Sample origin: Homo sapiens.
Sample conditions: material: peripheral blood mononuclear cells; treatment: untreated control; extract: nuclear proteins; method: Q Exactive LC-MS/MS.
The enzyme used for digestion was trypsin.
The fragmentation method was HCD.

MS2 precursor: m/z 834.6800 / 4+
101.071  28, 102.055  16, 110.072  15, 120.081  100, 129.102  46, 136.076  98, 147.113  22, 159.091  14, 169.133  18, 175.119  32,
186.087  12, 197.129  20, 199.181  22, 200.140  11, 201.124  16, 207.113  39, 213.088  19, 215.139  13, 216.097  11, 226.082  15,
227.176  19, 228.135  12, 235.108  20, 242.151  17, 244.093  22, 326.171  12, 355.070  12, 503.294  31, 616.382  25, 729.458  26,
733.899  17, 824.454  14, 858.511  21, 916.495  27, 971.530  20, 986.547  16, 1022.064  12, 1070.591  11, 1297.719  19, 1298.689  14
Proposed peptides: {"YANEVNSDAGAFKNSLKDLPDVQELITQVR via the M+1 peak": "strong, 90%"}
Formula: C145H232N40O50 | Intensity explained: 72% | Backbone bonds with an ion: 8 of 29 | Taxon: Homo sapiens | Order not shown by the fragments: Y1-A2, N3-L19, P20-V22, T27-V29
Marked peaks: 101.071 -> immonium Q | 102.055 -> immonium E | 120.081 -> immonium F | 136.076 -> immonium Y | 175.119 -> y(1) | 186.087 -> AN internal | 197.129 -> IT-H2O internal | 199.181 -> LI-CO internal | 200.140 -> VQ-CO internal | 201.124 -> SL internal | 207.113 -> a(2) | 213.088 -> PD internal | 215.139 -> IT internal | 216.097 -> NE-CO internal | 226.082 -> NE-H2O internal | 227.176 -> LI internal | 228.135 -> VQ internal | 235.108 -> b(2) | 244.093 -> NE internal | 326.171 -> DLP internal | 503.294 -> y(4) | 616.382 -> y(5) | 729.458 -> y(6) | 858.511 -> y(7) | 986.547 -> y(8) | 1297.719 -> y(11)